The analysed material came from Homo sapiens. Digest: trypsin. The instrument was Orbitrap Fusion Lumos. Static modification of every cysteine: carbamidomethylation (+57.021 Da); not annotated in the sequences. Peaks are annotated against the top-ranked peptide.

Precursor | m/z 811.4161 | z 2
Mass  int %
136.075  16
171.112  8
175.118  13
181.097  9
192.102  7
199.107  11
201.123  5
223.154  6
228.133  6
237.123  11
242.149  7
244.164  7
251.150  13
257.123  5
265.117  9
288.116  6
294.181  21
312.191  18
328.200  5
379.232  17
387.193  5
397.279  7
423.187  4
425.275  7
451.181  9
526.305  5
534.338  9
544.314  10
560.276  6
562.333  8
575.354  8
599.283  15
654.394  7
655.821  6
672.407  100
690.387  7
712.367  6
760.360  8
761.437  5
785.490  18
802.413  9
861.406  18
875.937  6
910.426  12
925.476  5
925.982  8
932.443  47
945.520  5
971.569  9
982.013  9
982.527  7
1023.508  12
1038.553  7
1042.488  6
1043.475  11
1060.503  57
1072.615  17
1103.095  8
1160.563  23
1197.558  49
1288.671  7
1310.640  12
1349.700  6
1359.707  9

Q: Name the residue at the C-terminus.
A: It is arginine (R).

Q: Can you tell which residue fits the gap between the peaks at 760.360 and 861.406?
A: For a gap of 101.046, the match is threonine (T), with residue mass 101.048.

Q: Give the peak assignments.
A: 175.118 y(1), 560.276 y(4), 760.360 y(6), 861.406 y(7), 932.443 y(8), 1060.503 y(9), 1197.558 y(10), 599.283 y(10)^2+, 1310.640 y(11), 655.821 y(11)^2+, 712.367 y(12)^2+, 199.107 b(2), 312.191 b(3), 425.275 b(4), 562.333 b(5), 690.387 b(6), 761.437 b(7), 1042.488 y(9)-H2O, 1043.475 y(9)-NH3, 181.097 b(2)-H2O, 294.181 b(3)-H2O, 171.112 a(2), 397.279 a(4), 534.338 a(5), 802.413 prec-H2O^2+, 223.154 int. LH-CO, 251.150 int. LH, 257.123 int. QQ

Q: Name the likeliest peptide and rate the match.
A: PTLLHQATAEQQER, almost certain

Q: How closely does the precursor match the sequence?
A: Error -2.7 ppm vs. calculated m/z 811.4183.

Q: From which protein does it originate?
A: Isoform 2 of Peroxisomal acyl-coenzyme A oxidase 1 (ACOX1, Q15067-2), residues 109 to 122; it is shared, with other genes numbering 1.

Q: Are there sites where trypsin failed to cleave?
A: The peptide contains none.

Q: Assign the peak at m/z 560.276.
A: m/z 560.276 = y(4); the last 4 residues (QQER), charge 1+.